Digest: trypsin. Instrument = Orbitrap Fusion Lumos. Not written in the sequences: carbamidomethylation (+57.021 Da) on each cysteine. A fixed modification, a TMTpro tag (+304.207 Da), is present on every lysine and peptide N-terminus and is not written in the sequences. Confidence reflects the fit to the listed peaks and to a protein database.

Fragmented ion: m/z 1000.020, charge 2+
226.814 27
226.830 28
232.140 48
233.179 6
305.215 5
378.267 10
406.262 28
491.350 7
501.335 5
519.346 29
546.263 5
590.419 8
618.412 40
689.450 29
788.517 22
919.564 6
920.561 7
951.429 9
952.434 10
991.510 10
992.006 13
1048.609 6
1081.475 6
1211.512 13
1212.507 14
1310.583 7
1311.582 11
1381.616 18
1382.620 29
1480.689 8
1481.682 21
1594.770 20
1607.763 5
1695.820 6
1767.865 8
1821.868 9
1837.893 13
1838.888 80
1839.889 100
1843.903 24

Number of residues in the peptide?
15 residues.

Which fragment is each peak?
mz,ion
232.140,y2
305.215,tag ion
378.267,a1
406.262,b1
491.350,a2
501.335,b2-H2O
519.346,b2
546.263,y5
590.419,a3
618.412,b3
689.450,b4
788.517,b5
919.564,b6
951.429,y8
952.434,y8 M+1
991.510,parent-NH3^2
992.006,parent-NH3^2 M+1
1048.609,b7
1211.512,y10
1212.507,y10 M+1
1310.583,y11
1311.582,y11 M+1
1381.616,y12
1382.620,y12 M+1
1480.689,y13

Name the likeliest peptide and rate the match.
TLVAVMENYQQADGR
Probability correct: 99%
Alternative assignments: nothing close